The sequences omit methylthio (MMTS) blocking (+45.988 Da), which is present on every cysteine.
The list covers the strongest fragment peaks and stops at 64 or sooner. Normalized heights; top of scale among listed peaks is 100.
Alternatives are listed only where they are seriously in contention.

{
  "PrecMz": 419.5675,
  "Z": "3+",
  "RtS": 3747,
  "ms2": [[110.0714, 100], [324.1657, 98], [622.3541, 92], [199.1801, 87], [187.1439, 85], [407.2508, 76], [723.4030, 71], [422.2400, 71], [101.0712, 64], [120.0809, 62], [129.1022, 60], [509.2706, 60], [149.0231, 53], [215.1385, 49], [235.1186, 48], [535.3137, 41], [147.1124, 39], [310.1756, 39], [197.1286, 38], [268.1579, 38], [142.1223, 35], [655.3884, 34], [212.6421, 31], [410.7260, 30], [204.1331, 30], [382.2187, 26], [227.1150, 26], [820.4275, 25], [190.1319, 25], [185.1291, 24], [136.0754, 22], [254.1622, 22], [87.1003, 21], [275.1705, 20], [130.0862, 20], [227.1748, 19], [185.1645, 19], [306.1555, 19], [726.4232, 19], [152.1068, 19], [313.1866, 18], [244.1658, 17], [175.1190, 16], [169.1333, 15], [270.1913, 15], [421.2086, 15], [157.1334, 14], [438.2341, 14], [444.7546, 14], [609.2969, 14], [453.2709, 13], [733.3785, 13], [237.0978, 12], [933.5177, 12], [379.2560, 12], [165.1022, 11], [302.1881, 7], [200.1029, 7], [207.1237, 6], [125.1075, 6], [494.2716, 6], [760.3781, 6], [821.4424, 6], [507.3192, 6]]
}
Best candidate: RLHQLDGIPHA, confident
PTMs: none
Formula: C55H89N19O15
Error: +1.7 ppm
Intensity explained: 31%
Bond coverage: 8 of 10
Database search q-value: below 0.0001
Annotation:
110.0714 → Imm-H
324.1657 → y3
407.2508 → b3
101.0712 → Imm-Q
535.3137 → b4
268.1579 → b4²⁺
410.7260 → b7²⁺
204.1331 → b3²⁺
382.2187 → b6²⁺
227.1150 → y2
820.4275 → b7
306.1555 → y3-H2O
270.1913 → b2
609.2969 → y6
933.5177 → b8
379.2560 → a3
494.2716 → y5
Probably mixed in: LTLAQYK/2 at m/z 418.75, with y1 147.1124, b2 215.1385, y2 310.1756, y3 438.2341, y4 509.2706, y5 622.3541, y6 723.4030

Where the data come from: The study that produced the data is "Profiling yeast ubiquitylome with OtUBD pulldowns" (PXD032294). Biological source: Saccharomyces cerevisiae. Sample details: material: whole cell lysate, affinity pulldown eluate; medium: YPD; time: mid-exponential phase. Digest: trypsin. MS/MS acquired on Q Exactive.